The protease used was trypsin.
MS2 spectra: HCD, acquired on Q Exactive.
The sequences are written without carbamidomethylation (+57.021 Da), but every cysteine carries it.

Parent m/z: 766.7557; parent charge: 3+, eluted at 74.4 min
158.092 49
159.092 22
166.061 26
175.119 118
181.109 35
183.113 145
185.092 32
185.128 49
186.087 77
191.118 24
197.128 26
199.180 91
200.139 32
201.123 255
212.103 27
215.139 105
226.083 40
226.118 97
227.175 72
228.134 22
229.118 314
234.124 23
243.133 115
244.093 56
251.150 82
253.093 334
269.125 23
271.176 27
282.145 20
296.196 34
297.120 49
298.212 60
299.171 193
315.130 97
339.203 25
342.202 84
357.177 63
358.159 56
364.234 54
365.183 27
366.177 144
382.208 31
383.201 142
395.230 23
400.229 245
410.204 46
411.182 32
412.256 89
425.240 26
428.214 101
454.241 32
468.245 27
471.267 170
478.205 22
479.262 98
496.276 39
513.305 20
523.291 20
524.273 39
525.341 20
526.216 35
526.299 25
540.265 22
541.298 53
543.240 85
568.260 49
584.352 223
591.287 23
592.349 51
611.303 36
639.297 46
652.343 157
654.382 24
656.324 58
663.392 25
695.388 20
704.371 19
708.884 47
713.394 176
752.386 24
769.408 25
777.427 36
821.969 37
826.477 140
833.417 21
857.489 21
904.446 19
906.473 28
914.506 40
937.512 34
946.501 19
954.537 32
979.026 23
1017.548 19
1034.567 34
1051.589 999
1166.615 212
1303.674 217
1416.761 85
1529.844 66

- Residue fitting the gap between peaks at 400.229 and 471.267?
  Peak-to-peak difference 71.038; matches alanine (A), residue mass 71.037.

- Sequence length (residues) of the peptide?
  20 residues.

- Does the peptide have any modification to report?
  No, nothing to report.

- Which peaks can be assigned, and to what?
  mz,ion
158.092,y1-NH3
175.119,y1
185.128,internal AI
186.087,internal NA
199.180,internal IL-CO
201.123,a2
215.139,internal LE-CO
226.083,internal EN-H2O
226.118,internal PQ
227.175,internal IL
229.118,b2
243.133,internal LE
244.093,internal EN
251.150,internal IH
253.093,internal HD
297.120,internal ENA-H2O
298.212,internal AIL
299.171,internal NAI
315.130,internal ENA
339.203,internal PQL
342.202,b3
357.177,internal LEN
358.159,internal DLE
364.234,internal LIH
366.177,internal IHD
383.201,y3-NH3
400.229,y3
412.256,internal NAIL
428.214,internal LENA
454.241,y4-NH3
468.245,internal PQLE
471.267,y4
478.205,internal HDPQ
479.262,internal LIHD
526.299,y9++
568.260,b5-NH3
584.352,y5
639.297,b6-NH3
652.343,y11++
656.324,b6
695.388,y6-H2O
708.884,y12++
713.394,y6
752.386,b7-NH3
769.408,b7
821.969,y14++
826.477,y7
857.489,y15++
937.512,y8-NH3
954.537,y8
979.026,y17++
1034.567,y9-NH3
1051.589,y9
1166.615,y10
1303.674,y11
1416.761,y12
1529.844,y13

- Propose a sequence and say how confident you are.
  LDLENAILIHDPQLELAPQR
P(correct): 99%

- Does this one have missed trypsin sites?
  None.

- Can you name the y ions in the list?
  y1, y3, y4, y5, y6, y7, y8, y9, y10, y11, y12, y13, y14, y15 and y17.

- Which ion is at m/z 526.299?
  Ion: y9++. m/z: 526.299. Corresponds to the last 9 residues (PQLELAPQR), charge 2+.